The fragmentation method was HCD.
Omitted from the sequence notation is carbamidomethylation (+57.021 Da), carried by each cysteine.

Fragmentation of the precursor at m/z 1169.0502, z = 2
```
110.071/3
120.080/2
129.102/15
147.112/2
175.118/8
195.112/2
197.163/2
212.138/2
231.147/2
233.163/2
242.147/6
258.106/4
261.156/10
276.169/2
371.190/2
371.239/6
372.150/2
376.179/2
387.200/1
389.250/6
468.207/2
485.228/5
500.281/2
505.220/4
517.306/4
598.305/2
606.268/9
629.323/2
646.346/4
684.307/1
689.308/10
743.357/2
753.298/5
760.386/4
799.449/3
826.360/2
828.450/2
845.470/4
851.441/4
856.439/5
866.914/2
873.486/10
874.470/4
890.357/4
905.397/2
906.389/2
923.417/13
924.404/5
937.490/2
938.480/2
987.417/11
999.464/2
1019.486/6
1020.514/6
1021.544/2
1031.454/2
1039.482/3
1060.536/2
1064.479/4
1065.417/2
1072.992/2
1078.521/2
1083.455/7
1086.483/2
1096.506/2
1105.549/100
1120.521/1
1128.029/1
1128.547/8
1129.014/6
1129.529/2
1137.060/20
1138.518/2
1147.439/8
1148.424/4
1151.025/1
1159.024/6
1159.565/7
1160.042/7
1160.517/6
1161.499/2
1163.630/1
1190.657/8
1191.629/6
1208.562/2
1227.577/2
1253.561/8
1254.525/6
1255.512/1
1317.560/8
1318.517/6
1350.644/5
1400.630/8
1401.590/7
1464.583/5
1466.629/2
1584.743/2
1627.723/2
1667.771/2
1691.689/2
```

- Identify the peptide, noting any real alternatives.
  KFIQENIFGICPHM(ox)TEDNK
Reliability: near certain

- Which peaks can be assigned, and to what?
  m/z 110.071: Imm-H
m/z 120.080: Imm-F
m/z 129.102: y1-H2O
m/z 147.112: y1
m/z 261.156: y2
m/z 276.169: b2
m/z 371.190: IQE internal
m/z 371.239: b3-H2O
m/z 372.150: QEN internal
m/z 376.179: y3
m/z 389.250: b3
m/z 485.228: IQEN internal
m/z 500.281: b4-NH3
m/z 505.220: y4
m/z 517.306: b4
m/z 606.268: y5
m/z 629.323: b5-NH3
m/z 646.346: b5
m/z 689.308: y6-CH4SO
m/z 743.357: b6-NH3
m/z 753.298: y6
m/z 760.386: b6
m/z 826.360: y7-CH4SO
m/z 856.439: b7-NH3
m/z 873.486: b7
m/z 890.357: y7
m/z 923.417: y8-CH4SO
m/z 987.417: y8
m/z 999.464: y17-CH4SO++
m/z 1031.454: y17++
m/z 1060.536: b9-NH3
m/z 1096.506: y18-NH3++
m/z 1147.439: y9
m/z 1160.042: p-H2O++
m/z 1160.517: p-NH3++
m/z 1190.657: b10
m/z 1317.560: y11
m/z 1464.583: y12

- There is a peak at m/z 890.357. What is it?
  m/z 890.357, ion y7, the last 7 residues (HMTEDNK), charge 1+.

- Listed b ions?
  b2, b3, b4, b5, b6, b7 and b10.